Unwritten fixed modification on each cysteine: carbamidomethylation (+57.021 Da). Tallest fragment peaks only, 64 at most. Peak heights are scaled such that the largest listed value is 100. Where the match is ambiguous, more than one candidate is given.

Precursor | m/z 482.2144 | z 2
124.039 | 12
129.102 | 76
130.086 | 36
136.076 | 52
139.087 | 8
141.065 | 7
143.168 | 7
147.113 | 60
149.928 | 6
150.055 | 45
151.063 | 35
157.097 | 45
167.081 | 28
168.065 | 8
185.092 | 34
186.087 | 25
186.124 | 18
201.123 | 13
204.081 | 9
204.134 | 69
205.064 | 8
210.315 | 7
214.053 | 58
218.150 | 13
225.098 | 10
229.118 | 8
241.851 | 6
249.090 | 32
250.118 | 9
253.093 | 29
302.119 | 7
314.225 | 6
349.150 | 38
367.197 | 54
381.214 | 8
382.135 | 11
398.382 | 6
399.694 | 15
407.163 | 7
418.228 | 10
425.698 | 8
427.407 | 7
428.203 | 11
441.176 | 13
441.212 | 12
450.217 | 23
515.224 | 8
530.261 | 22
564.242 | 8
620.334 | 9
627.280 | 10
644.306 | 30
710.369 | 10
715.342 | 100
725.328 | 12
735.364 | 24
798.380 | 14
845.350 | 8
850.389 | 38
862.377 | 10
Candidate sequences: {"TM[Oxidation]ANYYGK": "99%"}
Explained intensity: 54%
Bonds covered: 7 of 7
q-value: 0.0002
Source protein: Eukaryotic translation initiation factor 3 subunit A (LOC113502878, A0A7E5WI27)
Protein positions: 273-280
Precursor neutral mass: 962.414 Da
Residues whose order the peaks leave open: none
Fragment matches: 129.10 is y1-H2O, 130.09 is y1-NH3, 136.08 is imm(Y), 147.11 is y1, 185.09 is b2-CH4SO, 186.12 is y2-H2O, 204.13 is y2, 249.09 is b2, 302.12 is b3-H2O, 349.15 is int ANY, 367.20 is y3, 441.18 is int NYY, 450.22 is precursor-CH4SO^2, 530.26 is y4, 627.28 is y5-NH3, 644.31 is y5, 715.34 is y6, 798.38 is y7-CH4SO, 845.35 is y7-NH3, 862.38 is y7

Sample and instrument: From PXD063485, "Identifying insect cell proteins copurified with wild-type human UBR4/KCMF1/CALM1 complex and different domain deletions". The sample derives from Trichoplusia ni. The protein sample was treated with trypsin for digestion. The fragmentation method was HCD, and the measurements were made on Orbitrap Exploris 480.